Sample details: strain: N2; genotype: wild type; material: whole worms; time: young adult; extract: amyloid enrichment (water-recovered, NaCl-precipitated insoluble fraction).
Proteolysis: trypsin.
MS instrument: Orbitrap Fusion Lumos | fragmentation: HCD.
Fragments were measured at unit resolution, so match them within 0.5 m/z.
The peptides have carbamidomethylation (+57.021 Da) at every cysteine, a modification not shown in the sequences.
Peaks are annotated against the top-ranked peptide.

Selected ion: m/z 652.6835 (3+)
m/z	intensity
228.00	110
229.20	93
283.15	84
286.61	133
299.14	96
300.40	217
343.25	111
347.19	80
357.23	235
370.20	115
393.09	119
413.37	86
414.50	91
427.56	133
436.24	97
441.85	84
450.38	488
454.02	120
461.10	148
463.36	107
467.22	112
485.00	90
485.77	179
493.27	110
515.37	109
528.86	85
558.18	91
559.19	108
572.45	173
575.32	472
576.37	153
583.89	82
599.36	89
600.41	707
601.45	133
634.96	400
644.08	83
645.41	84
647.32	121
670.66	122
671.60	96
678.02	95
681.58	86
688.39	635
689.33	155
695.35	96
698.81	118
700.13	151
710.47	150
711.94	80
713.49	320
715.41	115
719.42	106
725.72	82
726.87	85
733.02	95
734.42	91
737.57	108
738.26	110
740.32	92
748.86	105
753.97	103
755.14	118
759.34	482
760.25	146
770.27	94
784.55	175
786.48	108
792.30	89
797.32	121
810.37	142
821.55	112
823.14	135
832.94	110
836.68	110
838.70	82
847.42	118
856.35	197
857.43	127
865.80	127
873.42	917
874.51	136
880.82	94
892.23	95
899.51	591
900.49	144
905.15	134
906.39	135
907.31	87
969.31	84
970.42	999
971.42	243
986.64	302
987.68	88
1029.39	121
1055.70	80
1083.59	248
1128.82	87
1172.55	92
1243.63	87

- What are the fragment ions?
  - 347.19: y3
- 450.38: b8 2+
- 461.10: y4
- 485.77: b9 2+
- 575.32: y5
- 576.37: y5 13C
- 599.36: b11 2+
- 600.41: b5
- 601.45: b5 13C
- 634.96: b12 2+
- 688.39: y6
- 689.33: y6 13C
- 713.49: b6
- 759.34: y7
- 760.25: y7 13C
- 784.55: b7
- 873.42: y8
- 874.51: y8 13C
- 899.51: b8
- 900.49: b8 13C
- 970.42: b9
- 971.42: b9 13C
- 986.64: y9
- 987.68: y9 13C
- 1083.59: b10
- 1172.55: y11
- 1243.63: y12

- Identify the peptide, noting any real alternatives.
  VRMNVLADALNAINNAEK
Confidence: 99%

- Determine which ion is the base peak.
  The peak at m/z 970.42 is b9: the first 9 residues (VRMNVLADA), charge 1+.

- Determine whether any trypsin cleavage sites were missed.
  1, on the C-terminal side of R2.

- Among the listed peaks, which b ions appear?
  b5, b6, b7, b8, b9, b10, b11 and b12.

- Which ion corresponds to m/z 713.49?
  The peak at m/z 713.49 belongs to b6, i.e. the first 6 residues (VRMNVL), charge 1+.